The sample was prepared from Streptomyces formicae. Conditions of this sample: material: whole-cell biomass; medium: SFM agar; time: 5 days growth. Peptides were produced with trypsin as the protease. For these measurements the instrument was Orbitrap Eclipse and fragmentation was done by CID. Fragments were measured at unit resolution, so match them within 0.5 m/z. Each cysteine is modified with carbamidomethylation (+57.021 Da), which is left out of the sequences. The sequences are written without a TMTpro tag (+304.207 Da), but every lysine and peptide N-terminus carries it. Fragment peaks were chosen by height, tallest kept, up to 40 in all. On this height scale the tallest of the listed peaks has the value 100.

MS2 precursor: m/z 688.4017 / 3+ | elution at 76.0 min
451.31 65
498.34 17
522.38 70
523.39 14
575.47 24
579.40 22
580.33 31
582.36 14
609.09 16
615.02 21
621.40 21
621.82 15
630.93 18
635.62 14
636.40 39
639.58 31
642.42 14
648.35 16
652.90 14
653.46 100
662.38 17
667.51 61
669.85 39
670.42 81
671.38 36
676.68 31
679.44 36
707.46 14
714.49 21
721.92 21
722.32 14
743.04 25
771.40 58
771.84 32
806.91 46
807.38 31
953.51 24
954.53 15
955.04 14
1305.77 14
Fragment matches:
m/z 451.31: y1 +K
m/z 522.38: y2 +A
m/z 621.40: y3 +V
m/z 621.82: y9^2
m/z 580.33: b2 +FQ
m/z 582.36: b8^2
m/z 1305.77: b10 +AA
m/z 653.46: b10^2
m/z 721.92: b11^2 +H
m/z 771.40: b12^2 +V
m/z 807.38: b13^2 +A
m/z 609.09: b9-H2O^2
m/z 523.39: y2 iso1
Peptide: FQAVANN(deam)LAAHVAK - 0.40; or FQAVAN(deam)NLAAHVAK - 0.35; or none of these - 0.25
Localization is not certain.
Observed mass: 2062.183 Da